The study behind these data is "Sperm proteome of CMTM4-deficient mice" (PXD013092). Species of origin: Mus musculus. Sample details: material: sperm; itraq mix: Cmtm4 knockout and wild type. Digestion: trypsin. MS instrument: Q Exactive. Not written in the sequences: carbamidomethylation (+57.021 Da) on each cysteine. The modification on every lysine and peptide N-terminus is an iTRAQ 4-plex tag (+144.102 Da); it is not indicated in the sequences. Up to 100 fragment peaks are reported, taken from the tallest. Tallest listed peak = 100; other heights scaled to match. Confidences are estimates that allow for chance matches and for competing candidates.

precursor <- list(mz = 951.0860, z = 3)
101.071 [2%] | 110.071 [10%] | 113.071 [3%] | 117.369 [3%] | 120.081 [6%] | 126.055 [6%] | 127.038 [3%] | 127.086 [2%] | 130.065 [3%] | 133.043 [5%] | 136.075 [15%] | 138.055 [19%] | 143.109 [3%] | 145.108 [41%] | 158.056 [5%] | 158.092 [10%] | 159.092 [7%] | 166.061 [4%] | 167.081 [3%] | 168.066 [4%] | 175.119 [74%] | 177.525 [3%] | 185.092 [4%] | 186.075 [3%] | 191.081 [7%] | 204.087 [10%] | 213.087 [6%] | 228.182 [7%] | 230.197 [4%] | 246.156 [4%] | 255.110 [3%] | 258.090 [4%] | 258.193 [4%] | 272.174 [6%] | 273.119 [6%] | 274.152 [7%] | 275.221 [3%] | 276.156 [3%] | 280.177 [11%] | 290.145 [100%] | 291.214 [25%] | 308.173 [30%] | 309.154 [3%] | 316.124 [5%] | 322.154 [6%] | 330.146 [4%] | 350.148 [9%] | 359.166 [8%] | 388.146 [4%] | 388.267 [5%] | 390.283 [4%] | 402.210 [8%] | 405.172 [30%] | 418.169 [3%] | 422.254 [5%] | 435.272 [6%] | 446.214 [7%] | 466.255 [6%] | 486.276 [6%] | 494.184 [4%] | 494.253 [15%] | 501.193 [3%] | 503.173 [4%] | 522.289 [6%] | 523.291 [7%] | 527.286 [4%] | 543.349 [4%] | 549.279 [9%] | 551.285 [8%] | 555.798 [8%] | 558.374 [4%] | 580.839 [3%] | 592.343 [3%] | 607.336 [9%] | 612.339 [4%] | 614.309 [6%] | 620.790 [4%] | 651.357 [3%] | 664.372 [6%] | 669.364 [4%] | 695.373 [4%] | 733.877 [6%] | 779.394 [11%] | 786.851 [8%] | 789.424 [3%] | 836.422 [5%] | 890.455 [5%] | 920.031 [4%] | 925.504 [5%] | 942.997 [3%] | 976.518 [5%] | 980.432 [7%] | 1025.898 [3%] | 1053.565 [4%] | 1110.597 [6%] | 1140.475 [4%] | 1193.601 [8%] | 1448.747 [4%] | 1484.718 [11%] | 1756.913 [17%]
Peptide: YWLSPDEEDKCCPSYLDN(deam)DR
Confidence: 90%
Other candidates: none in contention
Modifications: deamidation on N18
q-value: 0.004
Species: Mus musculus
Neutral mass: 2850.236 Da
Explained peaks:
  133.043 Imm-C(cam)
  136.075 Imm-Y
  145.108 tag ion
  158.092 y1-NH3
  159.092 Imm-W
  167.081 internal-SP-H2O
  175.119 y1
  185.092 internal-SP
  213.087 internal-PD
  258.090 internal-CP
  273.119 y2-NH3
  280.177 a1
  290.145 y2
  308.173 b1
  388.146 y3-NH3
  405.172 y3
  466.255 a2
  494.253 b2
  503.173 y4-NH3
  607.336 b3
  786.851 y11²⁺
  980.432 y8
  1140.475 y9